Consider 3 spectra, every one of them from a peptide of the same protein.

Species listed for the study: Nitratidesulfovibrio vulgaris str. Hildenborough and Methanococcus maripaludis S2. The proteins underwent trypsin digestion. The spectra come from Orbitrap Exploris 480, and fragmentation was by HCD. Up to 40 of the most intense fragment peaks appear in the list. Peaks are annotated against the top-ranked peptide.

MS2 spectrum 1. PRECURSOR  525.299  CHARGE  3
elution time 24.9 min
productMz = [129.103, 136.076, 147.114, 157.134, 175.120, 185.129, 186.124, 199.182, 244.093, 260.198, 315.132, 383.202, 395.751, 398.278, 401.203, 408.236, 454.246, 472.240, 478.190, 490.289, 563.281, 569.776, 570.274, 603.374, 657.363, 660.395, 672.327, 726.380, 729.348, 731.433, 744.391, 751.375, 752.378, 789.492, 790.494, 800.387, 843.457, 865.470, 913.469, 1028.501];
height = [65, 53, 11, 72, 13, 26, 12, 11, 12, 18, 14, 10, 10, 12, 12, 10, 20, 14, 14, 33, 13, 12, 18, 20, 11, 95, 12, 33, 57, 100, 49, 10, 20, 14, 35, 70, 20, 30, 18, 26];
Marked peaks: 129.103: y(1)-H2O, 147.114: y(1), 186.124: b(2), 260.198: y(2), 398.278: b(4), 401.203: int(GLTE), 490.289: y(4), 603.374: y(5), 657.363: b(7), 660.395: y(6), 726.380: b(8)-H2O, 731.433: y(7), 744.391: b(8), 843.457: b(9)
Best hit: GKVLGSDSVAGLTEIK
How sure: 99%
Probable second peptide in the scan: ALYAQDIAGSMAHAR/3 at m/z 525.60, with 175.120: y(1), 185.129: b(2), 672.327: y(6), 729.348: y(7), 800.387: y(8), 913.469: y(9), 1028.501: y(10)

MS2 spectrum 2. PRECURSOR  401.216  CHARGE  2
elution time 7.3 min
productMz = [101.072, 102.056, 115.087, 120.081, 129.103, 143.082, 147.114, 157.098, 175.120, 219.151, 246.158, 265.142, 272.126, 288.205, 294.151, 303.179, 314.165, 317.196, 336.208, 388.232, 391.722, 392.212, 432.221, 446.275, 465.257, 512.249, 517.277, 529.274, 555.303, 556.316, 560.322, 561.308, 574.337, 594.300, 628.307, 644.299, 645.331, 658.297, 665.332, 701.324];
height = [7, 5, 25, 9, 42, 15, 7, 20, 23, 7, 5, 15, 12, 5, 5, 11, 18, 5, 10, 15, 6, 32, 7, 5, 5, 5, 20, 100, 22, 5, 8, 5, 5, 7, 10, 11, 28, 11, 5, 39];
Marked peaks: 101.072: immonium Q, 102.056: immonium E, 129.103: a(2), 157.098: b(2), 175.120: y(1), 246.158: y(2), 272.126: int(EAA), 314.165: y(6)-H2O²⁺, 317.196: y(3), 388.232: y(4), 392.212: p-H2O²⁺, 517.277: y(5), 628.307: y(6)-NH3, 645.331: y(6)
Best hit: GVQEAAAR
How sure: 99%

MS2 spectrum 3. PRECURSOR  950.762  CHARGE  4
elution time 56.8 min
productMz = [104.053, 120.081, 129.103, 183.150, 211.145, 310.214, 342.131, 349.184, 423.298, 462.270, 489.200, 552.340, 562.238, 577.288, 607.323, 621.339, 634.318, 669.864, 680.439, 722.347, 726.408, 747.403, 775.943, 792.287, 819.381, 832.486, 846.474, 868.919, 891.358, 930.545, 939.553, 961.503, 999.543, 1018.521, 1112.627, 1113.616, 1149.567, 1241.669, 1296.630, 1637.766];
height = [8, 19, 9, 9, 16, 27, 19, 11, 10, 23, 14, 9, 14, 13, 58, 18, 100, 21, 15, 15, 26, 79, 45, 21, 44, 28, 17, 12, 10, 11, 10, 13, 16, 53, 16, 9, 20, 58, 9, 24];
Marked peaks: 104.053: immonium M, 120.081: immonium F, 183.150: int(PL-CO), 211.145: int(PL), 310.214: int(PVL), 342.131: int(PDE), 349.184: y(3), 423.298: int(PVLL), 462.270: y(4), 489.200: int(PDEF), 552.340: int(PVLLE), 562.238: b(5), 621.339: b(11)²⁺, 634.318: y(6), 669.864: b(12)²⁺, 726.408: b(13)²⁺, 747.403: y(7), 775.943: b(14)²⁺, 819.381: y(15)²⁺, 832.486: b(15)²⁺, 846.474: y(8), 868.919: y(16)²⁺, 930.545: b(17)-H2O²⁺, 939.553: b(17)²⁺, 961.503: y(9), 999.543: b(9), 1018.521: y(10), 1112.627: b(10), 1149.567: y(11), 1241.669: b(11), 1296.630: y(12), 1637.766: y(15)
Best hit: AMEMVKPVLLEPLVLLTVSVPDEFMGDVIGDLSSR
How sure: 99%

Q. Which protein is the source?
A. Elongation factor G (DVU_0881, Q72DP8, Nitratidesulfovibrio vulgaris).

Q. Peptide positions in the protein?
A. GVQEAAAR (535-542), AMEMVKPVLLEPLVLLTVSVPDEFMGDVIGDLSSR (583-617), GKVLGSDSVAGLTEIK (619-634).

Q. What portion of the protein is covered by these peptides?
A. The peptides cover 59 of the 688 residues, i.e. 9%.